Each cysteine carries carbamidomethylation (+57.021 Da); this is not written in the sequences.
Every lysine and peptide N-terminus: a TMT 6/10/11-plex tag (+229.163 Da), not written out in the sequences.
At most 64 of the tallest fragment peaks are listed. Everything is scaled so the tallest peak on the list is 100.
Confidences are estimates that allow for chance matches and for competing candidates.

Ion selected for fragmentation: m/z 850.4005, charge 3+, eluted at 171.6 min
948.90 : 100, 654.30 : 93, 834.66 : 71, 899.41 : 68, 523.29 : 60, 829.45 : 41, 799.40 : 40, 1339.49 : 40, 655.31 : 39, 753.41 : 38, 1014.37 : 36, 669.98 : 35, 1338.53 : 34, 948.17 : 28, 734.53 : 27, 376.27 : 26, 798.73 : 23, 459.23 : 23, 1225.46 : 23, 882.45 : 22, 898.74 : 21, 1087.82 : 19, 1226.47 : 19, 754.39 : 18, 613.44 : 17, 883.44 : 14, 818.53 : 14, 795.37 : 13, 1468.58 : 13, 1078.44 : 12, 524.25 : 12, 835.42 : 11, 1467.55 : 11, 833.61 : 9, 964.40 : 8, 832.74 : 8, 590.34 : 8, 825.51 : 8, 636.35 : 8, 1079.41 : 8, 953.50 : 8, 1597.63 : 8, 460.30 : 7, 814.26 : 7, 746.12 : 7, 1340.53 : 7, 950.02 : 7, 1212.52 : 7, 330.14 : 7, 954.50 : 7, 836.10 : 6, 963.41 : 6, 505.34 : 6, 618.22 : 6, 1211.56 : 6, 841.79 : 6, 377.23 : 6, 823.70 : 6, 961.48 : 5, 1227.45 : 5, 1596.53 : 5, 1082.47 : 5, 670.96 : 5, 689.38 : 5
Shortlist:
1) EGAMSEEDFIEEAEVMM[Oxidation]K (prob. 98%)
Formula: C102[13C]8H175N21[15N]2O39S3; Precursor mass error: +0.3 ppm; Share of listed intensity explained: 68%; Bonds covered: 12 of 17; Source protein: Tyrosine-protein kinase ITK/TSK (ITK, Q08881); Taxon: Homo sapiens; Observed mass: 2548.180 Da
Fragment annotation:
m/z 376.27: y1+
m/z 523.29: y2+
m/z 654.30: y3+
m/z 753.41: y4+
m/z 882.45: y5+
m/z 953.50: y6+
m/z 1082.47: y7+
m/z 1211.56: y8+
m/z 618.22: b4+
m/z 963.41: b7+
m/z 1078.44: b8+
m/z 1225.46: b9+
m/z 613.44: b9++
m/z 1338.53: b10+
m/z 669.98: b10++
m/z 1467.55: b11+
m/z 734.53: b11++
m/z 798.73: b12++
m/z 834.66: b13++
m/z 898.74: b14++
m/z 948.90: b15++
m/z 1014.37: b16++
m/z 505.34: y2-H2O+
m/z 636.35: y3-H2O+
m/z 825.51: b13-H2O++
m/z 459.23: a3+
m/z 590.34: a4+
m/z 524.25: y2+ iso1
m/z 655.31: y3+ iso1
m/z 754.39: y4+ iso1
m/z 883.44: y5+ iso1
m/z 1079.41: b8+ iso1
m/z 1226.47: b9+ iso1
m/z 1468.58: b11+ iso1

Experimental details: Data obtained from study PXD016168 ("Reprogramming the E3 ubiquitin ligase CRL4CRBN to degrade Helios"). Derived from Homo sapiens. The digest was prepared with trypsin. Acquisition details: instrument Orbitrap Fusion Lumos, fragmentation CID. Low-resolution MS/MS; allow 0.5 m/z on fragment masses.